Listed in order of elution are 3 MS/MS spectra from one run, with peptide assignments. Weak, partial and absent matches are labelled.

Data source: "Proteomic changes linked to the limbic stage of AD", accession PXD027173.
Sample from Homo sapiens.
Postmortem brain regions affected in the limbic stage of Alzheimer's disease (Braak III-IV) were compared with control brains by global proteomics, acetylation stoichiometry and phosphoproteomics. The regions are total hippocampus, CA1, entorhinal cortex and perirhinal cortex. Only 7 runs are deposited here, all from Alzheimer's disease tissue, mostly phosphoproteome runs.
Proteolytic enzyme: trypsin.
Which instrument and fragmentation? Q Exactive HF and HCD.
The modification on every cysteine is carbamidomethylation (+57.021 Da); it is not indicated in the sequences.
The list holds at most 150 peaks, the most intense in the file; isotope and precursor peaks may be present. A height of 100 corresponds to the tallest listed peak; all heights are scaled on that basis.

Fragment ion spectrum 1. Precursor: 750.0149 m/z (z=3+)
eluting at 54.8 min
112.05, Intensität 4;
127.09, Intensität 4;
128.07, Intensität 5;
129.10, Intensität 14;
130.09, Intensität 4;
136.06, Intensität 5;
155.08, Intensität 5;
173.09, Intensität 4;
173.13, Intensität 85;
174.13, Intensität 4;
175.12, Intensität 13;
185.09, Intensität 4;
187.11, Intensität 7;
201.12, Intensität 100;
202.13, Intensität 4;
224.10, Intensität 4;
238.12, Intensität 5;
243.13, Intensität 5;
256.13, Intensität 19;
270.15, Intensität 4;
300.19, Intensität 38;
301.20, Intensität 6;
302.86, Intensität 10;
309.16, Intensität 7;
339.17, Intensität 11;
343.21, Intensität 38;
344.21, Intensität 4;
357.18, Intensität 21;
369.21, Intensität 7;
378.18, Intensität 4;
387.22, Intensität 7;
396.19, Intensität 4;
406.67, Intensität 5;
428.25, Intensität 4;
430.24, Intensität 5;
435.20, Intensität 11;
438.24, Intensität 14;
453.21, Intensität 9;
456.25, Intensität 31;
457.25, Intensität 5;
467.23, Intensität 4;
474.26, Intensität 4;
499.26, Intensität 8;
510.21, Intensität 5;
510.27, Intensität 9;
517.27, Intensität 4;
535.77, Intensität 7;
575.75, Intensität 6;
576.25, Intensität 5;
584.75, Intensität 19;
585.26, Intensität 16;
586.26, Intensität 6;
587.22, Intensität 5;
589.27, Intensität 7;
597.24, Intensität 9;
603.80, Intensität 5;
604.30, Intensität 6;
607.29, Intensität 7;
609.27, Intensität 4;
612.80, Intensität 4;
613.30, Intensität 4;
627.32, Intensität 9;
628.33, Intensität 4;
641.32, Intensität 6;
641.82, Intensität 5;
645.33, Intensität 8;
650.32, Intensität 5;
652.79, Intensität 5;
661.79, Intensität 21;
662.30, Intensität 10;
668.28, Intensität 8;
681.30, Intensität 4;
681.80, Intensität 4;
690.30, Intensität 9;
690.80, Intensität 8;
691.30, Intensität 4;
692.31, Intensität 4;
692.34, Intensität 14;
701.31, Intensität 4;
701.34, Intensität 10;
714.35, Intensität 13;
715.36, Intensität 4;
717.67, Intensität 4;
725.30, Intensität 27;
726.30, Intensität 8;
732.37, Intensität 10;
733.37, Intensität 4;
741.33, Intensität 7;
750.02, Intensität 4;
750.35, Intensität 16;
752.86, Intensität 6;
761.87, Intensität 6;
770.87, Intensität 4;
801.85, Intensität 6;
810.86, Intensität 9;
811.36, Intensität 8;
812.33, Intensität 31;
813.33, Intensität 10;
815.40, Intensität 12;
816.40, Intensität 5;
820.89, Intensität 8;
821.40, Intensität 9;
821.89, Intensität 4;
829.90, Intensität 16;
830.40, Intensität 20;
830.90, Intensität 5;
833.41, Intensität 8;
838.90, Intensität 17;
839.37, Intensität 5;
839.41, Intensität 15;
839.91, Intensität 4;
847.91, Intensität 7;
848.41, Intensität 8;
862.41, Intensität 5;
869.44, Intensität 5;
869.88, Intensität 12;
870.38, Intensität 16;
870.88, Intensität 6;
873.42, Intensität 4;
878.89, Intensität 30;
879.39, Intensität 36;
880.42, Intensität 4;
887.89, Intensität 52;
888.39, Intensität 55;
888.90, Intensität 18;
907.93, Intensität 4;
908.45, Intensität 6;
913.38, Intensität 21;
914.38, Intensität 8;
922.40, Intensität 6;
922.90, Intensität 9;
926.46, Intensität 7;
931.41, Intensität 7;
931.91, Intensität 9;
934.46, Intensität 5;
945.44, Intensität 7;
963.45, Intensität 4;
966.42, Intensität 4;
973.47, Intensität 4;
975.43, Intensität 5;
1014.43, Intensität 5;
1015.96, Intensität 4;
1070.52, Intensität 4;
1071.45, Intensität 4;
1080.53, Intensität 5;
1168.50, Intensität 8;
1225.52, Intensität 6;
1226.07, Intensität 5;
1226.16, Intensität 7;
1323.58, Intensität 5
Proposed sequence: TVVSSPGPGSGPGPGTTSGASS[Phospho]PAR
Estimated confidence: 0.70
Runners-up: TVVSSPGPGSGPGPGTTSGAS[Phospho]SPAR (0.25)
Too few site-determining ions to place the modification firmly.
Assigned peaks (best match): PG-CO internal = 127.09, PG internal = 155.08, a(2) = 173.13, a(2) 13C = 174.13, y(1) = 175.12, SP internal = 185.09, VS internal = 187.11, b(2) = 201.12, b(2) 13C = 202.13, PGT-H2O internal = 238.12, PGT internal = 256.13, b(3) = 300.19, b(3) 13C = 301.20, PGPG internal = 309.16, SPGP internal = 339.17, y(3) = 343.21, y(3) 13C = 344.21, PGTT internal = 357.18, b(4)-H2O = 369.21, b(4) = 387.22, PGPGS internal = 396.19, y(8)²⁺ = 406.67, PGPGSG internal = 453.21, b(5)-H2O = 456.25, b(5)-H2O 13C = 457.25, b(5) = 474.26, y(5)-H3PO4 = 499.26, y(4) = 510.21, y(12)-H3PO4²⁺ = 535.77, y(12)-H2O²⁺ = 575.75, y(12)-H2O²⁺ 13C = 576.25, y(12)²⁺ = 584.75, y(12)²⁺ 13C = 585.26, y(5) = 597.24, y(14)-H3PO4²⁺ = 612.80, y(14)-H3PO4²⁺ 13C = 613.30, y(7)-H3PO4 = 627.32, y(15)-H3PO4²⁺ = 641.32, y(15)-H3PO4²⁺ 13C = 641.82, y(14)-H2O²⁺ = 652.79, y(14)²⁺ = 661.79, y(14)²⁺ 13C = 662.30, y(6) = 668.28, y(15)-H2O²⁺ = 681.30, y(15)-H2O²⁺ 13C = 681.80, y(15)²⁺ = 690.30, y(15)²⁺ 13C = 690.80, y(15)²⁺ 13C2 = 691.30, y(8)-H3PO4 = 714.35, y(8)-H3PO4 13C = 715.36, y(7) = 725.30, y(7) 13C = 726.30, y(18)-H3PO4²⁺ = 761.87, y(18)-H2O²⁺ = 801.85, y(18)²⁺ = 810.86, y(18)²⁺ 13C = 811.36, y(8) = 812.33, y(8) 13C = 813.33, y(9)-H3PO4 = 815.40, y(9)-H3PO4 13C = 816.40, y(20)-H3PO4²⁺ = 838.90, y(19)²⁺ = 839.37, y(20)-H3PO4²⁺ 13C = 839.41, y(20)-H3PO4²⁺ 13C2 = 839.91, b(10) = 869.44, y(20)-H2O²⁺ = 878.89, y(20)-H2O²⁺ 13C = 879.39, y(20)²⁺ = 887.89, y(20)²⁺ 13C = 888.39, y(20)²⁺ 13C2 = 888.90, b(11)-H2O = 908.45, y(9) = 913.38, y(9) 13C = 914.38, y(21)-H2O²⁺ = 922.40, y(21)-NH3²⁺ = 922.90, b(11) = 926.46, y(21)²⁺ = 931.41, y(21)²⁺ 13C = 931.91, y(11)-H3PO4 = 973.47, y(10) = 1014.43, y(12)-H3PO4 = 1070.52, y(11) = 1071.45, b(13) = 1080.53, y(12) = 1168.50, y(13) = 1225.52

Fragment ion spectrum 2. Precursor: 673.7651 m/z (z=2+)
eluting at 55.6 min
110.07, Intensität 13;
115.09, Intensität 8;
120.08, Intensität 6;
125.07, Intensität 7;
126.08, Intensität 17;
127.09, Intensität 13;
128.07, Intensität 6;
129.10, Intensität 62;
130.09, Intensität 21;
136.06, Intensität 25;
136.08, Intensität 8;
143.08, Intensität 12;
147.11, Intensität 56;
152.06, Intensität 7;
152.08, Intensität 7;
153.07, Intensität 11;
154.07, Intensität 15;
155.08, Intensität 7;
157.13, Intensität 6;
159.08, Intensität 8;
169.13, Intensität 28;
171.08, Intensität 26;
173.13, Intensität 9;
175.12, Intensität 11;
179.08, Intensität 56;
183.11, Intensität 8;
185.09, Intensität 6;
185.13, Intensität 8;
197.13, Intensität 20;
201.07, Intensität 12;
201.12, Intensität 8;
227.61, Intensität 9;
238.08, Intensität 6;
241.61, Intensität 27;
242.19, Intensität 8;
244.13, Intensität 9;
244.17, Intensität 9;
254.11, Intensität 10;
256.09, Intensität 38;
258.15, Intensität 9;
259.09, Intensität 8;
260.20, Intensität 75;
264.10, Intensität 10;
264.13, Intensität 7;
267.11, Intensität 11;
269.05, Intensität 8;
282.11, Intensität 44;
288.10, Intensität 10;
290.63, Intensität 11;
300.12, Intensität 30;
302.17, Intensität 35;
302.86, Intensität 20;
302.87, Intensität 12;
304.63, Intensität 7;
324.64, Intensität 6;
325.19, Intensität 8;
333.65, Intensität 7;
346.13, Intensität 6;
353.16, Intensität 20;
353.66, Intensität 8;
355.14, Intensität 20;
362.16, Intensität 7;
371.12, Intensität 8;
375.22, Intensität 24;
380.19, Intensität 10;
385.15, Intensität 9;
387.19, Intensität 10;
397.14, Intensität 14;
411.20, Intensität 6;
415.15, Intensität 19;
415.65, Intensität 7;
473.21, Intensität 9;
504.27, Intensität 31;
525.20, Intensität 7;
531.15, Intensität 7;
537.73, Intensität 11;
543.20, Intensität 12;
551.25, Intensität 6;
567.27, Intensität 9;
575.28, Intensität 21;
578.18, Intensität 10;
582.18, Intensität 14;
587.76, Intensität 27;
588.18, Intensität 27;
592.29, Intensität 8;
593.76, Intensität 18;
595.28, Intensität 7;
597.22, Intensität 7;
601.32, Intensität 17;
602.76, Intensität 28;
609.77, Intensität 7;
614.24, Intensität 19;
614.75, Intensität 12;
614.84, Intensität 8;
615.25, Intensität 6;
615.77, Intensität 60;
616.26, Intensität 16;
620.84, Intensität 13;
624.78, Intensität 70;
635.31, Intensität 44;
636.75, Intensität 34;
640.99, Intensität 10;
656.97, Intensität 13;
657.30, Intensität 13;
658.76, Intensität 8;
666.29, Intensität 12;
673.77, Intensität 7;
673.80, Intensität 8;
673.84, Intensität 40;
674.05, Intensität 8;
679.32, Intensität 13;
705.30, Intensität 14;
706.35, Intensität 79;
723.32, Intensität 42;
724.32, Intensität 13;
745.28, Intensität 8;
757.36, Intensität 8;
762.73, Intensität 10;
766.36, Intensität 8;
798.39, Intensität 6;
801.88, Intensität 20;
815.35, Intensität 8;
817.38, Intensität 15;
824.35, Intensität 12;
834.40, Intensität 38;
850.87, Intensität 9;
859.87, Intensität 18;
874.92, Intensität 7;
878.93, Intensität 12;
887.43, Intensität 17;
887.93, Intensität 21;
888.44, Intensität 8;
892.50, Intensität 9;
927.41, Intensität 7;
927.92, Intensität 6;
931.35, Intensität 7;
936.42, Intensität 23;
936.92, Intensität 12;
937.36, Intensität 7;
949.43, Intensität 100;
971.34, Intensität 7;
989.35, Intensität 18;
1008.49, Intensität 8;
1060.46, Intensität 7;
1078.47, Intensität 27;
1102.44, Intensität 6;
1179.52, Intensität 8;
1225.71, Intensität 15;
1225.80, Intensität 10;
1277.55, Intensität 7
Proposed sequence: S[Phospho]TEDQAMEDIK
Estimated confidence: 0.75
Runners-up: ST[Phospho]EDQAMEDIK (0.20)
Too few site-determining ions to place the modification firmly.
Assigned peaks (best match): y(1)-H2O = 129.10, y(1)-NH3 = 130.09, y(1) = 147.11, b(2)-H3PO4 = 171.08, y(2)-H2O = 242.19, y(2) = 260.20, b(2) = 269.05, b(3)-H3PO4 = 300.12, TED internal = 346.13, y(3) = 375.22, b(4)-H3PO4 = 415.15, y(4) = 504.27, b(5)-H3PO4 = 543.20, b(6)-H3PO4 = 614.24, b(6)-H3PO4 13C = 615.25, parent-H3PO4²⁺ = 624.78, y(5) = 635.31, y(6) = 706.35, b(7)-H3PO4 = 745.28, y(7)-NH3 = 817.38, y(7) = 834.40, y(8) = 949.43, b(9)-H3PO4 = 989.35, y(9)-H2O = 1060.46, y(9) = 1078.47, b(10)-H3PO4 = 1102.44, y(10) = 1179.52

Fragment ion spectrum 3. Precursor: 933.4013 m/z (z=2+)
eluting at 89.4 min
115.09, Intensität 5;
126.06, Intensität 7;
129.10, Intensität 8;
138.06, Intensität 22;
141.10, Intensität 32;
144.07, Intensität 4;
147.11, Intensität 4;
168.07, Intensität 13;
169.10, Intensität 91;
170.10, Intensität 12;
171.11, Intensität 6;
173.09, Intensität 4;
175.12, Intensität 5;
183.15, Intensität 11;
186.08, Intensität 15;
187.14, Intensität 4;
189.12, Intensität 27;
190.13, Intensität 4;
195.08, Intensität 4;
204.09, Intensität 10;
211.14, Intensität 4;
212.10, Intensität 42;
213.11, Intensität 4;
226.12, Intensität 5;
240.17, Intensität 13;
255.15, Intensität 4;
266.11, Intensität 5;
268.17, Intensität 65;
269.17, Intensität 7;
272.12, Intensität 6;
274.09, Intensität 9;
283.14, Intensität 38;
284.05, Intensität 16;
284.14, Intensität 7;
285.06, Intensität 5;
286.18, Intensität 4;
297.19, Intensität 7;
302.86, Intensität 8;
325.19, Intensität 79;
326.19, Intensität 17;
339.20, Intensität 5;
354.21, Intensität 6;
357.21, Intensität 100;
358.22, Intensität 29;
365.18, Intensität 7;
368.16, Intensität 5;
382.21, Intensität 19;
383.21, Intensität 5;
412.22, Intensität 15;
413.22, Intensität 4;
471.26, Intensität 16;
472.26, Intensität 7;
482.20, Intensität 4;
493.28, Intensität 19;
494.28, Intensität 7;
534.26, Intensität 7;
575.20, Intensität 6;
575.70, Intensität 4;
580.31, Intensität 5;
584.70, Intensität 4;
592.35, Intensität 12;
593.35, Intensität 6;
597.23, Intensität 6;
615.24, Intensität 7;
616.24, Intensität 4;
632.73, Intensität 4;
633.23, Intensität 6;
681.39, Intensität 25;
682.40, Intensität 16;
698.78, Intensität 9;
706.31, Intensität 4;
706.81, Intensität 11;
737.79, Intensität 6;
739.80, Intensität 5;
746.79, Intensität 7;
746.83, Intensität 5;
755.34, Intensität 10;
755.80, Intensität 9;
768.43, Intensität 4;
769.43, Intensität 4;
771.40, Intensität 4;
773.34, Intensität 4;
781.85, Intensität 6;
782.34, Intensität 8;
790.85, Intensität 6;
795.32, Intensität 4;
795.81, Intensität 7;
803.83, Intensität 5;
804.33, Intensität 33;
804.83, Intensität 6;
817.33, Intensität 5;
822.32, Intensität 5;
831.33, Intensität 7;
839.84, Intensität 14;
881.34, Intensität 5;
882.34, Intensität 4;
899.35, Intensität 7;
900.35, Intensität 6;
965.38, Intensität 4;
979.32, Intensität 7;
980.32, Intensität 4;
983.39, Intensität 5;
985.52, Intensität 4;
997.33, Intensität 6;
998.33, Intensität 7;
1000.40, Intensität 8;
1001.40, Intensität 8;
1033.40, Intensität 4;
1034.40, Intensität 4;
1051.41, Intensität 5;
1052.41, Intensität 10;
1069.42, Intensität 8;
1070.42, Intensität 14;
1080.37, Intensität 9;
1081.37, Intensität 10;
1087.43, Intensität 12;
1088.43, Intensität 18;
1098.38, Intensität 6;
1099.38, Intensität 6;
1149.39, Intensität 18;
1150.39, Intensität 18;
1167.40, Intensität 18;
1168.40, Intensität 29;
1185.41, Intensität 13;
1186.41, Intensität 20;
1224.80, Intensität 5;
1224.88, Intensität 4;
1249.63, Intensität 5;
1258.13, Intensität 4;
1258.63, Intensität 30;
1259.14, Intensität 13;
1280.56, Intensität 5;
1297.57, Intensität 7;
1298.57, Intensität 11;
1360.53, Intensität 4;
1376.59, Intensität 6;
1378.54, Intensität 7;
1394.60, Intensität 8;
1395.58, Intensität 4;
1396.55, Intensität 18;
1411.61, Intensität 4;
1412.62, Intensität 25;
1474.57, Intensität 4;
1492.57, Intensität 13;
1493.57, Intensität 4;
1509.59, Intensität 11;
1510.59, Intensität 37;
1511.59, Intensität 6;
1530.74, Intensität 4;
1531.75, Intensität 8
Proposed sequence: EAAGGNDS[Phospho]SGATSPINPAVA
Estimated confidence: 0.50
Runners-up: EAAGGNDSS[Phospho]GATSPINPAVA (0.40)
Too few site-determining ions to place the modification firmly.
Assigned peaks (best match): y(2)-H2O = 171.11, a(2) = 173.09, y(2) = 189.12, y(2) 13C = 190.13, PAV internal = 268.17, PAV internal 13C = 269.17, b(3) = 272.12, NPA internal = 283.14, NPA internal 13C = 284.14, PIN internal = 325.19, PIN internal 13C = 326.19, y(4)-H2O = 339.20, y(4) = 357.21, y(4) 13C = 358.22, b(5)-H2O = 368.16, NPAV internal = 382.21, NPAV internal 13C = 383.21, SPIN internal = 412.22, SPIN internal 13C = 413.22, y(5) = 471.26, y(5) 13C = 472.26, b(6)-H2O = 482.20, PINPA internal = 493.28, PINPA internal 13C = 494.28, PINPAV internal = 592.35, PINPAV internal 13C = 593.35, b(7)-H2O = 597.23, b(7) = 615.24, b(7) 13C = 616.24, y(7) = 681.39, y(7) 13C = 682.40, y(8) = 768.43, y(8) 13C = 769.43, b(11)-H3PO4 = 899.35, b(11)-H3PO4 13C = 900.35, b(11)-H2O = 979.32, b(11)-H2O 13C = 980.32, b(11) = 997.33, b(11) 13C = 998.33, b(12)-H3PO4 = 1000.40, b(12)-H3PO4 13C = 1001.40, b(12)-H2O = 1080.37, b(12)-H2O 13C = 1081.37, b(13)-H3PO4 = 1087.43, b(12) = 1098.38, b(12) 13C = 1099.38, b(13)-H2O = 1167.40, b(13) = 1185.41, b(15)-H3PO4 = 1297.57, b(16)-H3PO4 = 1411.61, b(16)-NH3 = 1492.57, b(16)-NH3 13C = 1493.57, b(16) = 1509.59